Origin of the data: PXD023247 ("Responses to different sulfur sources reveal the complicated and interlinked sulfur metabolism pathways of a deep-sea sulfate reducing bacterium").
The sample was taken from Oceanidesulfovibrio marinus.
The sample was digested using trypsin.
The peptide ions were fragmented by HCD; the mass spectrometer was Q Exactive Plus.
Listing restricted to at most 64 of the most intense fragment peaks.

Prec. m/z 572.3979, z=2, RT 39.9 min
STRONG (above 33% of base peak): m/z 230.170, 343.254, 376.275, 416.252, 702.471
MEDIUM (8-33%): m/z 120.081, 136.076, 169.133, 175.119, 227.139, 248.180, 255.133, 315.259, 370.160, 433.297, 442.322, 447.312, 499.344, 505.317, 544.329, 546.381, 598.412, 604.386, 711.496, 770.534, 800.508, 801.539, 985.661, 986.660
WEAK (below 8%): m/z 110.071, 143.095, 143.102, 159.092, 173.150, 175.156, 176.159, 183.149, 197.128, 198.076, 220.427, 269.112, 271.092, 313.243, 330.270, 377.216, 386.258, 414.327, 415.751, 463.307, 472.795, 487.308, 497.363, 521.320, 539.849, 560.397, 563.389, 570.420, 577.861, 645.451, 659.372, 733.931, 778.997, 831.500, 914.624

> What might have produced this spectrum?
(tmt)-LVGVIGK(tmt)
Posterior probability: 0.99

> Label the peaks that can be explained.
m/z 230.170: intact tag
m/z 315.259: a1
m/z 343.254: b1
m/z 376.275: y1
m/z 414.327: a2
m/z 433.297: y2
m/z 442.322: b2
m/z 499.344: b3
m/z 546.381: y3
m/z 563.389: p-18^2+
m/z 570.420: a4
m/z 598.412: b4
m/z 645.451: y4
m/z 702.471: y5
m/z 711.496: b5
m/z 801.539: y6

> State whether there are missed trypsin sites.
No missed sites.